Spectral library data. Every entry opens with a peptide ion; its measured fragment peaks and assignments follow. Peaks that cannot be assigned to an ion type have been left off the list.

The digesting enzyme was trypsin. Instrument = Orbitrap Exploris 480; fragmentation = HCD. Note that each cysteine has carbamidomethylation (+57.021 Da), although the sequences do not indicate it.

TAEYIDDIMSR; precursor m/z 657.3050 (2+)
102.055 18 Imm-E
136.076 28 Imm-Y
145.097 87 a2
173.092 94 b2
175.119 14 y1
201.087 10 internal-AE
201.122 4 internal-ID-CO
229.117 5 internal-ID
262.151 8 y2
265.118 16 internal-EY-CO
274.139 4 a3
284.124 5 b3-H2O
293.113 12 internal-EY
302.134 52 b3
344.146 5 internal-IDD
364.151 5 internal-AEY
393.191 16 y3
437.203 8 a4
465.197 13 b4
506.275 25 y4
621.301 30 y5
736.329 100 y6
849.412 87 y7
1012.475 83 y8
1052.452 26 b9
1123.509 11 y9-H2O
1141.519 54 y9
1212.547 5 y10
Certainty: 99%

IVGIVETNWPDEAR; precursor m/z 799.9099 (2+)
143.118 15 internal-GI-CO
171.112 8 internal-GI
175.119 18 y1
185.164 56 a2
201.123 11 internal-VE-CO
213.159 38 b2
229.117 8 internal-VE
246.155 11 y2
270.180 84 b3
355.270 33 a4
369.250 10 internal-VGIV
375.198 10 y3
383.265 19 b4
570.248 6 y5-NH3
587.277 53 y5
665.323 8 y11 2+
773.356 26 y6
791.402 13 p-NH3 2+
887.400 25 y7
988.447 47 y8
1117.489 75 y9
1216.558 100 y10
1329.646 6 y11
1386.664 57 y12
Certainty: 99%

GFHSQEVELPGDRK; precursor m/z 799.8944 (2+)
110.071 44 Imm-H
129.102 17 y1-H2O
147.112 15 y1
225.098 9 internal-HS
303.213 20 y2
324.145 22 b3-H2O
342.155 46 b3
429.188 18 b4
539.234 7 b5-H2O
572.314 60 y5
685.403 22 y6
688.847 14 y12-H2O 2+
697.852 54 y12 2+
726.846 7 b13 2+
727.347 11 b13 2+ 13C
767.346 6 b7-H2O
785.356 17 b7
790.894 33 p-H2O 2+
791.386 100 p-NH3 2+
814.441 25 y7
913.508 24 y8
1027.483 30 b9
1042.547 26 y9
1170.608 24 y10
1257.642 52 y11
Certainty: 90%

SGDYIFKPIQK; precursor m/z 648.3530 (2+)
101.071 10 Imm-Q
129.102 41 y1-H2O
130.086 16 y1-NH3
136.075 71 Imm-Y
145.061 16 b2
147.113 34 y1
251.102 10 internal-DY-CO
257.160 11 y2-H2O
258.144 17 y2-NH3
260.087 79 b3
275.171 16 y2
276.171 11 internal-FK
279.097 7 internal-DY
339.200 11 internal-PIQ
395.155 42 a4
423.150 47 b4
437.280 6 y7 2+
467.298 7 y4-H2O
468.282 6 y4-NH3
485.307 76 y4
508.239 17 a5
518.812 20 y8 2+
536.234 20 b5
576.327 11 y9 2+
604.837 7 y10 2+
613.403 31 y5
639.838 8 p-NH3 2+
683.299 9 b6
743.451 6 y6-NH3
760.470 100 y6
873.555 45 y7
1021.532 12 b9
1036.613 14 y8
1149.595 8 b10
Certainty: 99%

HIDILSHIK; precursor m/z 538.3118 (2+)
101.107 5 Imm-K
110.071 100 Imm-H
129.102 75 y1-H2O
130.086 18 y1-NH3
147.112 33 y1
173.128 5 internal-LS-CO
201.123 6 internal-LS
223.155 54 a2
251.150 33 b2
260.196 18 y2
366.177 6 b3
397.255 6 y3
399.716 11 b7-H2O 2+
408.721 26 b7 2+
479.263 6 b4
484.285 7 y4
592.350 5 b5
597.375 5 y5
661.366 10 b6-H2O
679.376 21 b6
710.455 8 y6
788.436 5 a7
798.428 6 b7-H2O
816.434 9 b7
825.482 53 y7
938.568 23 y8
Certainty: 90%